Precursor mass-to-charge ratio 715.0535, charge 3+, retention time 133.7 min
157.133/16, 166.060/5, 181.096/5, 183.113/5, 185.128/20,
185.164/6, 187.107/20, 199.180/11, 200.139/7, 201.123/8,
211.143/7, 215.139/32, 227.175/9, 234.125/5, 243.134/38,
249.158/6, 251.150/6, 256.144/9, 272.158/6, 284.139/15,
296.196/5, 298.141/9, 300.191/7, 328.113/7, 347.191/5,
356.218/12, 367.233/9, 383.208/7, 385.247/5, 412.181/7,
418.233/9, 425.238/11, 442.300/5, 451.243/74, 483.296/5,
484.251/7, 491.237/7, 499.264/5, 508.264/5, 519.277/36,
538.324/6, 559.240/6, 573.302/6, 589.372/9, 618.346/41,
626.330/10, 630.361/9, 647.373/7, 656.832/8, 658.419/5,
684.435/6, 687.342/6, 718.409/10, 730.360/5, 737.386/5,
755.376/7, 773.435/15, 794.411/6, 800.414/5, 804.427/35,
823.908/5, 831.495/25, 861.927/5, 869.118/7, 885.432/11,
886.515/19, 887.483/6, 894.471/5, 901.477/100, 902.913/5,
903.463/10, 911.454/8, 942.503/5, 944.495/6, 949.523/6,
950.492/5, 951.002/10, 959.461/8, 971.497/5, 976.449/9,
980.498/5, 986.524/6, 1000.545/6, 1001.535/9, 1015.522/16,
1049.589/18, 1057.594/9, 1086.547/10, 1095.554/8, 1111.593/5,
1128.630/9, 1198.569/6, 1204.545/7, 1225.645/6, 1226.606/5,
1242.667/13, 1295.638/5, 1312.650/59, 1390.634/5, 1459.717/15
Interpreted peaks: none
Leading candidate: not identified
Observed mass: 2142.139 Da

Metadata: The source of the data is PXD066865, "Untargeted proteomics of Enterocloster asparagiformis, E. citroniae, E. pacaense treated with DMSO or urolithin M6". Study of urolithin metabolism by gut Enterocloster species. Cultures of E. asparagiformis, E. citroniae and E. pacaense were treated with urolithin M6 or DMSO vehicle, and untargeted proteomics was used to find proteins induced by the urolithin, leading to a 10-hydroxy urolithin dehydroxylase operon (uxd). The sample: material: cell lysate; treatment: vehicle (DMSO); time: 4 h. The proteins had been digested by trypsin. The peptides were measured on Orbitrap Fusion.